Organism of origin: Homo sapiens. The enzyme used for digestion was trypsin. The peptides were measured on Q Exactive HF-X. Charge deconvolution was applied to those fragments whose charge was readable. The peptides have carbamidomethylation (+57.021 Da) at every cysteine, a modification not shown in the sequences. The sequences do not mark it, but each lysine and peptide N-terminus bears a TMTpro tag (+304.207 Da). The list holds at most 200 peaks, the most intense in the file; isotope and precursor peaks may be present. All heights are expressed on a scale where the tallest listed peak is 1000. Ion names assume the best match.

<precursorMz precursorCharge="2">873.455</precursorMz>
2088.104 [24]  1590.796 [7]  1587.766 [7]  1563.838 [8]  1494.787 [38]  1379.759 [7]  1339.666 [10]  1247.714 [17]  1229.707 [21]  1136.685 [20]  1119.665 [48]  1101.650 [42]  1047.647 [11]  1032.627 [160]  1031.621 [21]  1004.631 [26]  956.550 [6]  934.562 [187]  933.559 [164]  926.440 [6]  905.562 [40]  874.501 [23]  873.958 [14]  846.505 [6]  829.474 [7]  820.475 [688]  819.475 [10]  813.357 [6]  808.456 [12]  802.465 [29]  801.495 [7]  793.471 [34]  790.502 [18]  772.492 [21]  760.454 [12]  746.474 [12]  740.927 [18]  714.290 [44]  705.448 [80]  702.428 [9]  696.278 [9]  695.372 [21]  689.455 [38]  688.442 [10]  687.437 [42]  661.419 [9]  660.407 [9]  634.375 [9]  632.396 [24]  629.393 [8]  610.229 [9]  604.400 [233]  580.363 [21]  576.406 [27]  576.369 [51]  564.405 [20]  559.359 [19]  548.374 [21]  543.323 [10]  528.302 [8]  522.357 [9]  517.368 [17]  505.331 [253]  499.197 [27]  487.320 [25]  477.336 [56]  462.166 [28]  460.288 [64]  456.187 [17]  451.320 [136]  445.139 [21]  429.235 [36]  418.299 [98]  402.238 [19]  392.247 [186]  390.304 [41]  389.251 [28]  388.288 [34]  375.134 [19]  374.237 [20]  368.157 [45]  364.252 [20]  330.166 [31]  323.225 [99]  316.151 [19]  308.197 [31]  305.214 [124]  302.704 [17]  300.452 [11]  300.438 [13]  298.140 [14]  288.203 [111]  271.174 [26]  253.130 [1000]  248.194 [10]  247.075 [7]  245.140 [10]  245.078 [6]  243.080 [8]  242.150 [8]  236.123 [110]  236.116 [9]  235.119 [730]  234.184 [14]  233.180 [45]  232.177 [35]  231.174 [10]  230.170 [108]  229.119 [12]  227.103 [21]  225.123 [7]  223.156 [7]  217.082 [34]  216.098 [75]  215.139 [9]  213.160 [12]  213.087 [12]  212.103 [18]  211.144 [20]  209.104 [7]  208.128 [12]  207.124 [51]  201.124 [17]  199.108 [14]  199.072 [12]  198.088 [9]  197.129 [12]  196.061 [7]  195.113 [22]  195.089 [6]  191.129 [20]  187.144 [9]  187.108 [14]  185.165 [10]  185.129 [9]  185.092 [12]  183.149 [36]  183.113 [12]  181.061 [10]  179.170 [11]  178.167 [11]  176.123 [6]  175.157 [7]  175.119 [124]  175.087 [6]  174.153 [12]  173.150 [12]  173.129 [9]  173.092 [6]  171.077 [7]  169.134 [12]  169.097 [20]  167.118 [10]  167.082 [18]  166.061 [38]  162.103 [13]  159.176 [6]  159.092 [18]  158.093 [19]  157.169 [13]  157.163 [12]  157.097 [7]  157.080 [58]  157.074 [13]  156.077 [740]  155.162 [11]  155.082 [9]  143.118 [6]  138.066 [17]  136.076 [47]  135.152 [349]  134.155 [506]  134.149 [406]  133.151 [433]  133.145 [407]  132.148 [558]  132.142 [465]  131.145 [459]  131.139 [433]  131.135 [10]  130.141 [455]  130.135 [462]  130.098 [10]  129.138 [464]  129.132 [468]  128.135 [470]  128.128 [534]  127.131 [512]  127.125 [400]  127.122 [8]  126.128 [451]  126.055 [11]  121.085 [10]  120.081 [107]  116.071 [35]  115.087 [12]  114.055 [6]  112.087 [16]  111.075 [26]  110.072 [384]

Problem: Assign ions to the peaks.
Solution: 156.077 is y_1, 253.130 is y_2, 368.157 is y_3, 499.197 is y_4, 714.290 is y_6, 813.357 is y_7, 926.440 is y_8, 392.247 is b_1, 505.331 is b_2, 604.400 is b_3, 705.448 is b_4, 820.475 is b_5, 933.559 is b_6, 1032.627 is b_7, 1119.665 is b_8, 1247.714 is b_9, 138.066 is y_1-18, 235.119 is y_2-18, 610.229 is y_5-17, 696.278 is y_6-18, 487.320 is b_2-18, 687.437 is b_4-18, 802.465 is b_5-18, 1101.650 is b_8-18, 1229.707 is b_9-18, 364.252 is a_1, 477.336 is a_2, 576.406 is a_3, 905.562 is a_6, 1004.631 is a_7, 169.097 is int. VS-18, 173.129 is int. VT-28, 183.113 is int. VT-18, 185.092 is int. DP-28, 185.165 is int. IV-28, 187.108 is int. VS, 198.088 is int. SQ-18, 199.072 is int. TD-18, 201.124 is int. VT, 213.087 is int. DP, 213.160 is int. IV, 216.098 is int. SQ, 217.082 is int. TD, 229.119 is int. DL, 247.075 is int. MD, 298.140 is int. VTD-18, 316.151 is int. VTD, 330.166 is int. TDL, 375.134 is int. QMD, 429.235 is int. IVTD, 462.166 is int. SQMD, 110.072 is imm H, 305.214 is intact tag, 126.128 is reporter ion, 127.122 is reporter ion, 127.125 is reporter ion, 127.131 is reporter ion, 128.128 is reporter ion, 128.135 is reporter ion, 129.132 is reporter ion, 129.138 is reporter ion, 130.135 is reporter ion, 130.141 is reporter ion, 131.135 is reporter ion, 131.139 is reporter ion, 131.145 is reporter ion, 132.142 is reporter ion, 132.148 is reporter ion, 133.145 is reporter ion, 133.151 is reporter ion, 134.149 is reporter ion, 134.155 is reporter ion, 135.152 is reporter ion, 111.075 is imm H M+1, 157.080 is y_1 M+1, 236.123 is y_2-18 M+1, 688.442 is b_4-18 M+1, 934.562 is b_6 M+1

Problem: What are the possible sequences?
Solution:
1) SIVTDLVSQMDPH, 99%

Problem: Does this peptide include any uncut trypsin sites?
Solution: Zero.